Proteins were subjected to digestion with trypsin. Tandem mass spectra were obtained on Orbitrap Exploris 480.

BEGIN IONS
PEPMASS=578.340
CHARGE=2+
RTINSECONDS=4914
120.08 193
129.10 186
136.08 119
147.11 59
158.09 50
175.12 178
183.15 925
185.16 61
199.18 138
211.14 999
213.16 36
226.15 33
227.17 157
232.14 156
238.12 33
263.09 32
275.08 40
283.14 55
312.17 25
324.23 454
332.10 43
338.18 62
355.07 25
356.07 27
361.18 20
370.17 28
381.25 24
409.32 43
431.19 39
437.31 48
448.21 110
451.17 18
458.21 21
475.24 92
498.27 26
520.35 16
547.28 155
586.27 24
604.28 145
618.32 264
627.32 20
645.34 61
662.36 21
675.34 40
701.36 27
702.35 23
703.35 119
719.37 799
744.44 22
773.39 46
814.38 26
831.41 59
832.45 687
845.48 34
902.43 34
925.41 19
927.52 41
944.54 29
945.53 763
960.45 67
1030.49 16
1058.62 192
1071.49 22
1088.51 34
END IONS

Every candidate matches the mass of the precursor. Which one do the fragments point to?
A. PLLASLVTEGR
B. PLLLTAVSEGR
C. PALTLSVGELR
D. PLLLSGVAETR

Answer B: PLLLTAVSEGR. Looking at matched b and y ions, we get 8 for A, 13 for B, 2 for C and 8 for D.

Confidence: 0.99
Ion assignments:
158.09: y1-NH3
175.12: y1
183.15: a2
199.18: int(LL-CO)
211.14: b2
227.17: int(LL)
232.14: y2
324.23: b3
361.18: y3
409.32: a4
431.19: y4-NH3
437.31: b4
448.21: y4
520.35: b5-H2O
547.28: y5
618.32: y6
701.36: y7-H2O
719.37: y7
832.45: y8
927.52: y9-H2O
945.53: y9
1058.62: y10